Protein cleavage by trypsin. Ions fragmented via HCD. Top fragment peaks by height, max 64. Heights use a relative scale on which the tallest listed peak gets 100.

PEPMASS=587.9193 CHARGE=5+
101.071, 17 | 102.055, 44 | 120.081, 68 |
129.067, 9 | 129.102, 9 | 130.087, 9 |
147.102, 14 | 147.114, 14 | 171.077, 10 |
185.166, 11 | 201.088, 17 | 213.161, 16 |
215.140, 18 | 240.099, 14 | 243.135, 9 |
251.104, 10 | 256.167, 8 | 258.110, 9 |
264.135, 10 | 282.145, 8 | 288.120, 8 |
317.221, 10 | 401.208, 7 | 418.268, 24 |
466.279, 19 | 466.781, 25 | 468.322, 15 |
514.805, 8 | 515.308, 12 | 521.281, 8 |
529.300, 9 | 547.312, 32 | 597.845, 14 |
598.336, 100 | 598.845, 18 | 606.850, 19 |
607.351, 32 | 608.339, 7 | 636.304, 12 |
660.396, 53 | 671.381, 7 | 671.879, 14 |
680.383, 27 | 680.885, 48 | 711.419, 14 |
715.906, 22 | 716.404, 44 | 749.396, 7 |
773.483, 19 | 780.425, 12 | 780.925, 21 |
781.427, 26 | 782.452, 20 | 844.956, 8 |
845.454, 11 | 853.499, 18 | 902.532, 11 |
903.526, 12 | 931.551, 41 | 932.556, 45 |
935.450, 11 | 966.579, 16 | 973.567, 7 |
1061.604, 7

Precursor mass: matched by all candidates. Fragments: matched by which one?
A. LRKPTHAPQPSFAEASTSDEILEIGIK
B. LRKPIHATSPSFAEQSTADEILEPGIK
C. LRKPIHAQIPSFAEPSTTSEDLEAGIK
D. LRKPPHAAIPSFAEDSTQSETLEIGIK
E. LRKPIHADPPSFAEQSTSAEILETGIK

Choose E, LRKPIHADPPSFAEQSTSAEILETGIK. Per candidate, the matched b and y ions number 7 for A, 2 for B, 2 for C, 4 for D and 15 for E.

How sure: 99%
Interpreted peaks: 147.11 -> y1; 317.22 -> y3; 418.27 -> y4; 547.31 -> y5; 660.40 -> y6; 773.48 -> y7; 902.53 -> y8; 973.57 -> y9; 931.55 -> b8; 466.28 -> b8++; 514.81 -> b9++; 606.85 -> b11++; 680.38 -> b12++; 715.91 -> b13++; 780.43 -> b14++; 129.10 -> y1-H2O; 130.09 -> y1-NH3; 529.30 -> y5-H2O; 597.85 -> b11-H2O++; 598.34 -> b11-NH3++; 671.38 -> b12-H2O++; 671.88 -> b12-NH3++; 201.09 -> internal AE; 215.14 -> internal EI-CO; 240.10 -> internal EQ-H2O; 243.14 -> internal EI; 258.11 -> internal EQ; 264.14 -> internal PPS-H2O; 282.15 -> internal PPS; 288.12 -> internal SAE; 401.21 -> internal SAEI; 101.07 -> Q immonium; 102.06 -> E immonium; 120.08 -> F immonium; 780.93 -> b14++ 13C; 781.43 -> b14++ 13C2; 932.56 -> b8 13C